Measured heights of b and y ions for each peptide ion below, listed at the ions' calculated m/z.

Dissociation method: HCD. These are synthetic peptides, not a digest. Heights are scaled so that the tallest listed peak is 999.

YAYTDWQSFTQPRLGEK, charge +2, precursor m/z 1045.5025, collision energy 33
147.113,"15" y1
235.108,"421" b2
333.177,"30" y3
398.171,"146" b3
446.261,"22" y4
499.219,"102" b4
614.246,"144" b5
699.415,"998" y6
738.883,"141" y12++
796.397,"32" y13++
800.325,"69" b6
827.473,"269" y7
846.921,"125" y14++
928.521,"452" y8
963.971,"57" y16++
1075.589,"366" y9
1162.621,"999" y10
1290.680,"512" y11
1476.759,"295" y12
1591.786,"139" y13
1692.834,"76" y14

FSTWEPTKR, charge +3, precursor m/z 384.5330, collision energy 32
175.119,"192" y1
235.108,"37" b2
251.161,"93" y4++
303.214,"36" y2
315.682,"4" y5++
404.262,"72" y3
408.722,"46" y6++
459.246,"37" y7++
501.314,"999" y4
502.762,"29" y8++
630.357,"358" y5
816.436,"190" y6
917.484,"4" y7

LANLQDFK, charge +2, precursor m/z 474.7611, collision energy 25
147.113,"117" y1
185.128,"537" b2
294.181,"191" y2
299.171,"176" b3
382.701,"33" y6++
409.208,"77" y3
412.255,"36" b4
537.267,"202" y4
650.351,"167" y5
655.341,"84" b6
764.394,"999" y6
835.431,"460" y7

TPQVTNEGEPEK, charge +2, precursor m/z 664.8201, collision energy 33
147.113,"180" y1
199.108,"273" b2
276.155,"61" y2
327.166,"173" b3
373.208,"999" y3
401.682,"8" y7++
426.235,"227" b4
452.206,"15" y8++
502.251,"33" y4
527.282,"40" b5
559.272,"221" y5
565.770,"52" y10++
614.296,"856" y11++
641.325,"26" b6
688.315,"109" y6
770.368,"44" b7
802.358,"235" y7
827.389,"25" b8
903.405,"824" y8
956.432,"106" b9
1002.474,"605" y9
1130.532,"299" y10
1182.527,"15" b11
1227.585,"37" y11

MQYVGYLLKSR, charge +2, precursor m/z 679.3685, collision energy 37
175.119,"144" y1
260.106,"999" b2
262.151,"101" y2
308.711,"8" y5++
390.242,"137" y6++
390.246,"137" y3
418.753,"49" y7++
423.170,"261" b3
468.287,"41" y8++
503.330,"158" y4
522.238,"5" b4
549.819,"19" y9++
579.260,"3" b5
613.848,"5" y10++
616.414,"174" y5
779.477,"143" y6
836.499,"959" y7
935.567,"512" y8
1098.631,"699" y9
1226.689,"39" y10

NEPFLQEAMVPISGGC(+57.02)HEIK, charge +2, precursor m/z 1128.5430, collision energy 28
244.093,"39" b2
260.197,"17" y2
488.214,"91" b4
601.298,"84" b5
729.357,"37" b6
800.372,"80" y7
858.399,"61" b7
884.940,"28" y16++
887.404,"94" y8
929.436,"66" b8
1007.000,"453" y18++
1060.477,"108" b9
1097.541,"999" y10
1159.545,"123" b10
1196.609,"137" y11
1327.650,"141" y12
1369.682,"22" b12
1398.687,"111" y13
1527.729,"35" y14

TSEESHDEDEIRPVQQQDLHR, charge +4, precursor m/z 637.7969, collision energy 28
175.119,"109" y1
189.087,"322" b2
213.135,"57" y3++
270.648,"41" y4++
312.178,"92" y2
318.130,"27" b3
334.677,"45" y5++
398.707,"38" y6++
425.262,"167" y3
463.928,"72" y11+++
506.943,"60" y12+++
540.289,"334" y4
542.241,"46" b14+++
560.797,"47" y9++
584.927,"147" b15+++
668.347,"207" y5
672.328,"181" y16+++
695.389,"137" y11++
701.339,"251" y17+++
714.797,"52" b12++
744.353,"280" y18+++
787.367,"999" y19+++
796.406,"145" y6
812.858,"178" b14++
816.378,"801" y20+++
876.887,"280" b15++
939.459,"67" y15++
940.917,"114" b16++
1062.459,"58" b18++
1159.402,"50" b10